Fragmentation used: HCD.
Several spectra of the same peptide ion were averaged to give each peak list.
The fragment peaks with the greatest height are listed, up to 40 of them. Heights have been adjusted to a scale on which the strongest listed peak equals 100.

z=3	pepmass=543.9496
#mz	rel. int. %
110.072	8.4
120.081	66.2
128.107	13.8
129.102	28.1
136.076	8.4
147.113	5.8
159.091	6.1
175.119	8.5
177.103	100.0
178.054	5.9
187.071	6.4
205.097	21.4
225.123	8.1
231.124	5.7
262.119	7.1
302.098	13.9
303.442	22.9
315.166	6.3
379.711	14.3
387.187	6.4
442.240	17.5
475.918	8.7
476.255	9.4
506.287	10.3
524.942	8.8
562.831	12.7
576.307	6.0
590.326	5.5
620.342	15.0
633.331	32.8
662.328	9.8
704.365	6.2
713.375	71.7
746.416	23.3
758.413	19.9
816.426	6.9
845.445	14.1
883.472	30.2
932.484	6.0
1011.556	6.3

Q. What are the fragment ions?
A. H immonium = 110.072, F immonium = 120.081, y(1) = 175.119, a(2) = 177.103, internal GE = 187.071, b(2) = 205.097, b(3) = 262.119, internal GED = 302.098, internal NSI = 315.166, y(8) 2+ = 442.240, y(13) 3+ = 475.918, y(13) 3+ isotope = 476.255, y(9) 2+ = 506.287, y(14) 3+ = 524.942, y(10) 2+ = 562.831, y(5) = 576.307, y(11) 2+ = 620.342, y(6) = 633.331, y(13)-H2O 2+ = 704.365, y(13) 2+ = 713.375, y(7) = 746.416, y(8) = 883.472

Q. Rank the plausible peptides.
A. GFGEDIKHLGNSISR (prob. 99%)